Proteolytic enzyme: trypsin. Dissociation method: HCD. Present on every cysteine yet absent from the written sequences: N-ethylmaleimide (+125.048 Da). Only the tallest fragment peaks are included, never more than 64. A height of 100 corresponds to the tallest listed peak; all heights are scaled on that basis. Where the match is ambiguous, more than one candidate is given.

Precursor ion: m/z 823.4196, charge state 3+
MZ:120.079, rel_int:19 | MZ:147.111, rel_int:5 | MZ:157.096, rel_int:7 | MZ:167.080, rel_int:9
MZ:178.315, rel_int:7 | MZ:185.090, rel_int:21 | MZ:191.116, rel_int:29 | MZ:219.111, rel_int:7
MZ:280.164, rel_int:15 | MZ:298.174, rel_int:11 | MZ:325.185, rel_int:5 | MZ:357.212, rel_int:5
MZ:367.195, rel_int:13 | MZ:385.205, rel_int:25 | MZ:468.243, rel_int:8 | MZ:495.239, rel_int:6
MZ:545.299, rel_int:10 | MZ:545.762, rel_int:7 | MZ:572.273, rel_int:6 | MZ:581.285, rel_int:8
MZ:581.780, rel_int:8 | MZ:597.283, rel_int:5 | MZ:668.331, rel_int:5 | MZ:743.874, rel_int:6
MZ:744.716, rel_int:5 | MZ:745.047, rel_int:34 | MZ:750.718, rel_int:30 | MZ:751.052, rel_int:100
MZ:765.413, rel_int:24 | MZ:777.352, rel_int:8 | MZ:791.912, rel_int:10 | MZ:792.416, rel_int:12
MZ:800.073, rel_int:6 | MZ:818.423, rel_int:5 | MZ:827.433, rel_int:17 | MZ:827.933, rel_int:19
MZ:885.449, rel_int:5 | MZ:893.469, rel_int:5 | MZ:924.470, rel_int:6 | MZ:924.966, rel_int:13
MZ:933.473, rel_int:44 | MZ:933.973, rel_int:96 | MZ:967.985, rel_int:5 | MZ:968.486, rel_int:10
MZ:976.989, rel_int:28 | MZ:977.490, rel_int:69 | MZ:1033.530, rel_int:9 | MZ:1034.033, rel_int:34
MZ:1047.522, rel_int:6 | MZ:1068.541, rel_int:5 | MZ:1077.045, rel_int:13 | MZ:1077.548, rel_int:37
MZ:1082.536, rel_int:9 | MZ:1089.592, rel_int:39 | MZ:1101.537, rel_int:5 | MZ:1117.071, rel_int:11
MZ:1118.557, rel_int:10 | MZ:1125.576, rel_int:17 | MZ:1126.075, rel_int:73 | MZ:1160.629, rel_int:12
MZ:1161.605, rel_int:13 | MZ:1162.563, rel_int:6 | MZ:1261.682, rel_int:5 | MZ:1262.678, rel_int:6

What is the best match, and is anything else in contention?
{"AFPSLSPDAPSHTAPVQPSISYAK": "high"}

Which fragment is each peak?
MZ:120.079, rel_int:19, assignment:immonium F | MZ:147.111, rel_int:5, assignment:y1 | MZ:157.096, rel_int:7, assignment:? | MZ:167.080, rel_int:9, assignment:?
MZ:178.315, rel_int:7, assignment:? | MZ:185.090, rel_int:21, assignment:? | MZ:191.116, rel_int:29, assignment:a2 | MZ:219.111, rel_int:7, assignment:b2
MZ:280.164, rel_int:15, assignment:int PSL-18 | MZ:298.174, rel_int:11, assignment:int PSL | MZ:325.185, rel_int:5, assignment:int PVQ | MZ:357.212, rel_int:5, assignment:?
MZ:367.195, rel_int:13, assignment:? | MZ:385.205, rel_int:25, assignment:int PSLS | MZ:468.243, rel_int:8, assignment:y4 | MZ:495.239, rel_int:6, assignment:?
MZ:545.299, rel_int:10, assignment:y10^2+ | MZ:545.762, rel_int:7, assignment:? | MZ:572.273, rel_int:6, assignment:? | MZ:581.285, rel_int:8, assignment:?
MZ:581.780, rel_int:8, assignment:? | MZ:597.283, rel_int:5, assignment:int PSLSPD | MZ:668.331, rel_int:5, assignment:? | MZ:743.874, rel_int:6, assignment:?
MZ:744.716, rel_int:5, assignment:? | MZ:745.047, rel_int:34, assignment:? | MZ:750.718, rel_int:30, assignment:y22^3+ | MZ:751.052, rel_int:100, assignment:?
MZ:765.413, rel_int:24, assignment:y7 | MZ:777.352, rel_int:8, assignment:? | MZ:791.912, rel_int:10, assignment:y15^2+ | MZ:792.416, rel_int:12, assignment:y15^2+ M+1
MZ:800.073, rel_int:6, assignment:? | MZ:818.423, rel_int:5, assignment:y16-18^2+ | MZ:827.433, rel_int:17, assignment:y16^2+ | MZ:827.933, rel_int:19, assignment:y16^2+ M+1
MZ:885.449, rel_int:5, assignment:? | MZ:893.469, rel_int:5, assignment:y8 | MZ:924.470, rel_int:6, assignment:y18-18^2+ | MZ:924.966, rel_int:13, assignment:y18-17^2+
MZ:933.473, rel_int:44, assignment:y18^2+ | MZ:933.973, rel_int:96, assignment:y18^2+ M+1 | MZ:967.985, rel_int:5, assignment:y19-18^2+ | MZ:968.486, rel_int:10, assignment:y19-18^2+ M+1
MZ:976.989, rel_int:28, assignment:y19^2+ | MZ:977.490, rel_int:69, assignment:? | MZ:1033.530, rel_int:9, assignment:y20^2+ | MZ:1034.033, rel_int:34, assignment:?
MZ:1047.522, rel_int:6, assignment:? | MZ:1068.541, rel_int:5, assignment:y21-17^2+ | MZ:1077.045, rel_int:13, assignment:y21^2+ | MZ:1077.548, rel_int:37, assignment:?
MZ:1082.536, rel_int:9, assignment:? | MZ:1089.592, rel_int:39, assignment:y10 | MZ:1101.537, rel_int:5, assignment:? | MZ:1117.071, rel_int:11, assignment:?
MZ:1118.557, rel_int:10, assignment:? | MZ:1125.576, rel_int:17, assignment:y22^2+ | MZ:1126.075, rel_int:73, assignment:? | MZ:1160.629, rel_int:12, assignment:y11
MZ:1161.605, rel_int:13, assignment:? | MZ:1162.563, rel_int:6, assignment:? | MZ:1261.682, rel_int:5, assignment:y12 | MZ:1262.678, rel_int:6, assignment:y12 M+1